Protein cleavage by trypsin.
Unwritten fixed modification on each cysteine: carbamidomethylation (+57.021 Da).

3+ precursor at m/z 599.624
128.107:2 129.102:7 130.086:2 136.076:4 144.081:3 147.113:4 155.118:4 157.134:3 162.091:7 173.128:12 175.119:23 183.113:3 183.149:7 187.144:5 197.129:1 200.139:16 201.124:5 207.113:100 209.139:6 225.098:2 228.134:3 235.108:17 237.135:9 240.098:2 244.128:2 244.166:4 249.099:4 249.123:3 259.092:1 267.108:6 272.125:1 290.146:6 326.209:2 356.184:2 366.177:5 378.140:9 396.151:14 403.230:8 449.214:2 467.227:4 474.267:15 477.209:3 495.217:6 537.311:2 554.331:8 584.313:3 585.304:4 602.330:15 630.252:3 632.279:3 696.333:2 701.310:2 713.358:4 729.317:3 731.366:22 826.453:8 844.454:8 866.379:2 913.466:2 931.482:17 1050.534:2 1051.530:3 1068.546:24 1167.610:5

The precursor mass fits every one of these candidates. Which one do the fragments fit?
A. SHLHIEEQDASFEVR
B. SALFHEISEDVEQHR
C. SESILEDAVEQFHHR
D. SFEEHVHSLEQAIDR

D.

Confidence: high, 99%
Annotated peaks: a2 at 207.113, y9 at 1068.546, y1 at 175.119, y6 at 731.366, y8 at 931.482, b2 at 235.108, y4 at 474.267, y5 at 602.330, EEH internal at 396.151, SL-28 internal at 173.128, HV internal at 237.135, EEH-18 internal at 378.140, y7 at 844.454, y3 at 403.230, EEHV internal at 495.217, EH internal at 267.108, HV-28 internal at 209.139, y2 at 290.146, SL internal at 201.124, EHV internal at 366.177, y10 at 1167.610, y6-18 at 713.358, y5-17 at 585.304, HSLE internal at 467.227, EH-18 internal at 249.099, b8(2+) at 477.209, b6 at 729.317, b5 at 630.252, SL-18 internal at 183.113, y10(2+) at 584.313, b7 at 866.379, HS internal at 225.098, y9-18 at 1050.534, y8-18 at 913.466, EE internal at 259.092